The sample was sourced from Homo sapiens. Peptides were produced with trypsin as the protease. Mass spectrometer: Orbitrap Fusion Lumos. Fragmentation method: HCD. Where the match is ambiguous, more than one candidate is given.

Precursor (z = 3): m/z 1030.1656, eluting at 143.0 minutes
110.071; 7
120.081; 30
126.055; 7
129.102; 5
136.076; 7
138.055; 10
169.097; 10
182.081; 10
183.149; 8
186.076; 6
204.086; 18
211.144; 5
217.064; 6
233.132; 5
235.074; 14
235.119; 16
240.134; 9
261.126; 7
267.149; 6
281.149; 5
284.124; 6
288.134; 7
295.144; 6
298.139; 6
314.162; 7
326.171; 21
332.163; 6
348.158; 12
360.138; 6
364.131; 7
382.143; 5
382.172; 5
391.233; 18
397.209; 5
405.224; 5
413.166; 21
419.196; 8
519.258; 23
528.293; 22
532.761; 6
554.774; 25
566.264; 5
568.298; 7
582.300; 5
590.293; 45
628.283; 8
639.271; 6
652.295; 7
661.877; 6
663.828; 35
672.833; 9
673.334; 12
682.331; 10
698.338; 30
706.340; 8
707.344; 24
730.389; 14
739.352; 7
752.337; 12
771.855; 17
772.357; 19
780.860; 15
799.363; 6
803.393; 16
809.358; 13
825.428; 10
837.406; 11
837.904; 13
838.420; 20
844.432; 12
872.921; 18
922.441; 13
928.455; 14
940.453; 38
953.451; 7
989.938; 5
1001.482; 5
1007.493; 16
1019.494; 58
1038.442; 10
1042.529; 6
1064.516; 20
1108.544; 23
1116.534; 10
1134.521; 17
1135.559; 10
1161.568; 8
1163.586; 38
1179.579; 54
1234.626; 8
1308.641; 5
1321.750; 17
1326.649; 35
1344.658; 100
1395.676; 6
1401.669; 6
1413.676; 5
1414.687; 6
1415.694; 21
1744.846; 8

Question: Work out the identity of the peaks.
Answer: y1 +Y 182.081; y2 +V 281.149; y6 752.337; y7 +G 809.358; y8 +L 922.441; y9 +P 1019.494; y10 +D 1134.521; y12 +PL 1344.658; y12^2+ 672.833; y13 +A 1415.694; b2 +HP 235.119; b5 +PPV 528.293; b8 +PAE 825.428; b9 +D 940.453; b10^2+ +P 519.258; b11 +A 1108.544; b11^2+ 554.774; b12 +A 1179.579; b12^2+ 590.293; b13 +F 1326.649; b13^2+ 663.828; b14 +S 1413.676; b14^2+ 707.344; b15^2+ +M[+15.9949] 780.860; b16^2+ +L 837.406; b17 +A 1744.846; b17^2+ 872.921; b3-H2O 314.162; b12-H2O 1161.568; b13-H2O 1308.641; b14-H2O 1395.676; b14-H2O^2+ 698.338; b15-H2O^2+ 771.855; int(PA) 169.097; int(PL-CO) 183.149; int(PL) 211.144; int(SM[+15.9949]-H2O) 217.064; int(M[+15.9949]L-CO) 233.132; int(SM[+15.9949]) 235.074; int(PAA) 240.134; int(M[+15.9949]L) 261.126; int(DPA) 284.124; int(PAE) 298.139; int(PLD) 326.171; int(M[+15.9949]LA) 332.163; int(SM[+15.9949]L) 348.158; int(FSM[+15.9949]-H2O) 364.131; int(FSM[+15.9949]) 382.143; int(PPPV) 391.233; int(VPAE) 397.209; int(PLGH) 405.224; int(PAED) 413.166; int(SM[+15.9949]LA) 419.196; int(PLGHNY) 682.331; imm H 110.071; imm F 120.081; imm Y 136.076; y12^2+ M+1 673.334; b15-H2O^2+ M+1 772.357; b16^2+ M+1 837.904; b14 M+1 1414.687

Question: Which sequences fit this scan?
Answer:
1. HPPPVPAEDPAAFSM[+15.9949]LAPLDPLGHNYGVY (confidence 0.99)